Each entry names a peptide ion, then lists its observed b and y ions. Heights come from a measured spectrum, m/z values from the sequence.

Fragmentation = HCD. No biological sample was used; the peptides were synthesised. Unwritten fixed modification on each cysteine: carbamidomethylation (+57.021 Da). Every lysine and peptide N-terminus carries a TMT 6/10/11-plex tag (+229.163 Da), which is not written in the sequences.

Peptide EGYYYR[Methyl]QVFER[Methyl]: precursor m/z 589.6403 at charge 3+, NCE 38
1. 189.135 100 y1
2. 318.177 6 y2
3. 359.213 11 b1
4. 416.234 13 b2
5. 431.748 4 y6^2
6. 465.246 24 y3
7. 513.280 5 y7^2
8. 538.274 12 b6^2
9. 564.314 36 y4
10. 579.298 55 b3
11. 602.303 15 b7^2
12. 651.838 24 b8^2
13. 676.343 10 y9^2
14. 692.373 42 y5
15. 704.854 23 y10^2
16. 725.372 20 b9^2
17. 742.361 56 b4
18. 789.893 34 b10^2
19. 905.424 19 b5

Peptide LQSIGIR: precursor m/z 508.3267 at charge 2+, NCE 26
1. 175.119 100 y1
2. 343.254 34 b1
3. 345.224 5 y3
4. 458.309 5 y4
5. 471.313 16 b2
6. 545.341 13 y5
7. 558.345 24 b3
8. 671.429 38 b4
9. 673.399 46 y6
10. 728.450 87 b5
11. 841.534 76 b6

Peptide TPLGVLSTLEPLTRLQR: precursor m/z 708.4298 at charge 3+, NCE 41
1. 175.119 58 y1
2. 286.685 2 y4^2
3. 303.178 7 y2
4. 331.218 83 b1
5. 337.209 3 y5^2
6. 393.751 2 y6^2
7. 416.262 14 y3
8. 428.271 1 b2
9. 442.277 100 y7^2
10. 506.799 4 y8^2
11. 541.355 14 b3
12. 563.341 7 y9^2
13. 572.363 2 y4
14. 598.376 85 b4
15. 613.864 4 y10^2
16. 657.380 13 y11^2
17. 673.410 3 y5
18. 697.445 89 b5
19. 713.922 8 y12^2
20. 763.457 4 y13^2
21. 791.967 12 y14^2
22. 810.529 18 b6
23. 848.509 9 y15^2
24. 854.514 2 b14^2
25. 883.547 24 y7
26. 897.036 41 y16^2
27. 897.561 57 b7
28. 911.056 2 b15^2
29. 975.085 6 b16^2
30. 998.608 8 b8
31. 1012.590 4 y8
32. 1111.692 2 b9
33. 1125.674 3 y9
34. 1226.722 2 y10
35. 1240.735 3 b10
36. 1313.754 3 y11
37. 1426.838 3 y12

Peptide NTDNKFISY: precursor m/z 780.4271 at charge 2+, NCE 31
1. 182.081 1 y1
2. 269.113 4 y2
3. 344.213 14 b1
4. 445.261 6 b2
5. 516.298 22 b5^2
6. 560.288 56 b3
7. 589.832 89 b6^2
8. 646.374 100 b7^2
9. 674.331 8 b4
10. 689.890 52 b8^2
11. 886.524 7 y5
12. 1000.567 43 y6
13. 1031.589 2 b5
14. 1115.593 8 y7
15. 1178.657 4 b6
16. 1216.641 13 y8
17. 1291.741 1 b7

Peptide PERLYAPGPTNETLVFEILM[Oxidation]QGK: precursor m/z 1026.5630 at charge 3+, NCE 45
1. 376.276 92 y1
2. 433.297 100 y2
3. 444.761 12 b5^2
4. 456.266 14 b2
5. 480.279 21 b6^2
6. 557.316 25 b8^2
7. 561.356 69 y3
8. 612.367 20 b3
9. 656.367 33 b10^2
10. 713.388 64 b11^2
11. 725.451 14 b4
12. 777.909 99 b12^2
13. 828.433 81 b13^2
14. 884.975 33 b14^2
15. 888.514 30 b5
16. 934.509 14 b15^2
17. 959.551 71 b6
18. 1113.625 32 b8
19. 1311.726 10 b10

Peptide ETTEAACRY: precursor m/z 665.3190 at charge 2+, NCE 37
1. 359.213 40 b1
2. 460.260 19 b2
3. 498.213 6 y3
4. 561.308 25 b3
5. 574.782 26 b8^2
6. 640.287 47 y5
7. 690.351 100 b4
8. 761.388 97 b5
9. 832.425 80 b6
10. 870.377 17 y7
11. 971.425 65 y8
12. 992.456 17 b7

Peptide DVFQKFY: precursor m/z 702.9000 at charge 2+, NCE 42
1. 329.150 6 y2
2. 345.197 100 b1
3. 444.266 51 b2
4. 538.829 8 b5^2
5. 591.334 35 b3
6. 686.407 16 y3
7. 719.393 27 b4
8. 814.466 8 y4
9. 961.534 9 y5
10. 1060.603 4 y6

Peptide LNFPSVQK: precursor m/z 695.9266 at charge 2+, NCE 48
1. 343.254 80 b1
2. 376.276 60 y1
3. 457.297 100 b2
4. 504.334 26 y2
5. 603.403 11 y3
6. 604.366 22 b3
7. 690.435 9 y4
8. 701.418 2 b4
9. 787.488 17 y5
10. 788.450 9 b5
11. 887.519 1 b6
12. 934.556 2 y6

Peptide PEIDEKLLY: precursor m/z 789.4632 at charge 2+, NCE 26
1. 456.266 14 b2
2. 569.350 8 b3
3. 585.842 16 b6^2
4. 642.384 41 b7^2
5. 684.377 33 b4
6. 698.926 100 b8^2
7. 765.507 9 y4
8. 813.419 9 b5
9. 894.550 32 y5
10. 1009.577 8 y6
11. 1122.661 10 y7
12. 1251.703 2 y8